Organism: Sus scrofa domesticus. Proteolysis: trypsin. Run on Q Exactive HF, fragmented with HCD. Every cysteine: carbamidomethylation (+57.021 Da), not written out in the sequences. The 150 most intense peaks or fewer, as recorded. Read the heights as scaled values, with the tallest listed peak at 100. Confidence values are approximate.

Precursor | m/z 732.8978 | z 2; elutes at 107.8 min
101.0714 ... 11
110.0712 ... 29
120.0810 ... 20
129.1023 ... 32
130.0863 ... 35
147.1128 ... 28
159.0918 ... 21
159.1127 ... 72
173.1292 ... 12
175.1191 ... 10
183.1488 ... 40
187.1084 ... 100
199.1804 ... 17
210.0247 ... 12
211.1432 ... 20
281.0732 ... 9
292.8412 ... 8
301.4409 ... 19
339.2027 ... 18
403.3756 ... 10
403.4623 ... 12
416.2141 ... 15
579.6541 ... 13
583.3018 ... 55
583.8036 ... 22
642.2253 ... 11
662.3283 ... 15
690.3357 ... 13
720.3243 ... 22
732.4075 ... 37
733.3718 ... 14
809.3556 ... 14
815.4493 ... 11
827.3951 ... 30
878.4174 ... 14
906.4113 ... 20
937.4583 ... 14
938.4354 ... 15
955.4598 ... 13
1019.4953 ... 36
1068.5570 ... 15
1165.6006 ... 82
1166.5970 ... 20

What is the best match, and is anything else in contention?
SVLPIQHEDWLK (99%)

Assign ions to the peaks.
b2 (187.1084), y9 (1165.6006), a2 (159.1127), y9²⁺ (583.3018), int. LP-CO (183.1488), b9 (1019.4953), y1-NH3 (130.0863), y1-H2O (129.1023), y6 (827.3951), H immonium (110.0712), y1 (147.1128), y9²⁺ M+1 (583.8036), int. PIQHED (720.3243), W immonium (159.0918), y9 M+1 (1166.5970), int. LP (211.1432), int. PIQ (339.2027), y7-NH3 (938.4354), y8 (1068.5570), y7-H2O (937.4583), y5 (690.3357), y7 (955.4598), Q immonium (101.0714)

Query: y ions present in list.
y1, y5, y6, y7, y8 and y9.